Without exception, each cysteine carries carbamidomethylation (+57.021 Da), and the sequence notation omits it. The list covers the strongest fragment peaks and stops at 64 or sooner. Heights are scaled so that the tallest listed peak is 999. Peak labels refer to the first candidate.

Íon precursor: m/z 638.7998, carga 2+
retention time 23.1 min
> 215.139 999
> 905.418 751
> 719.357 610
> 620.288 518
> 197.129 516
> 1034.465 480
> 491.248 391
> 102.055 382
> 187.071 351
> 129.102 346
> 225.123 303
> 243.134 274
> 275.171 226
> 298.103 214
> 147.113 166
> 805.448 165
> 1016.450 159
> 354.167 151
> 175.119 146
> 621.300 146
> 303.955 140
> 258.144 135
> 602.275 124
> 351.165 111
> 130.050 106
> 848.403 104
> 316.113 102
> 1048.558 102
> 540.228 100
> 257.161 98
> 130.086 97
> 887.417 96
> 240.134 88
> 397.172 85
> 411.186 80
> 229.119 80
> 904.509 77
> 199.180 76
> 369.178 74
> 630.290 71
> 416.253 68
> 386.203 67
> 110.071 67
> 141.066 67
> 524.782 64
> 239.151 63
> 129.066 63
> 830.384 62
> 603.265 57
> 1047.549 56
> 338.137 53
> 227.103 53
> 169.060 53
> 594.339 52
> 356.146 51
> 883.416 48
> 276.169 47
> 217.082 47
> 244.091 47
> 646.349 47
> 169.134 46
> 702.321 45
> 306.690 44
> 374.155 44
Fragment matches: 102.055 is a1, 129.102 is y1-H2O, 130.086 is y1-NH3, 147.113 is y1, 169.060 is int(EG-H2O), 187.071 is int(EG), 215.139 is a2, 217.082 is int(ES), 225.123 is b2-H2O, 229.119 is int(EV), 243.134 is b2, 257.161 is y2-H2O, 258.144 is y2-NH3, 275.171 is y2, 298.103 is int(EGE-H2O), 316.113 is int(EGE), 354.167 is b3-H2O, 386.203 is y3-H2O, 411.186 is b4-H2O, 491.248 is y4, 540.228 is b5-H2O, 602.275 is y5-H2O, 603.265 is y5-NH3, 620.288 is y5, 630.290 is prec-NH3²⁺, 719.357 is y6, 830.384 is y7-H2O, 848.403 is y7, 887.417 is y8-H2O, 905.418 is y8, 1016.450 is y9-H2O, 1034.465 is y9
Peptide candidates:
  ELEGEVESEQK [very strong, 99%]
Molecular formula: C52H85N13O24; Theoretical neutral mass: 1275.5830 Da; Intensity explained: 73%; Backbone bonds with an ion: 8 of 10; Taxon: Mus musculus; Observed mass: 1275.585 Da

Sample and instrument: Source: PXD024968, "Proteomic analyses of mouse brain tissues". organism=Mus musculus. The sample was digested using trypsin. The measurements used Q Exactive HF as the mass spectrometer and HCD for fragmentation.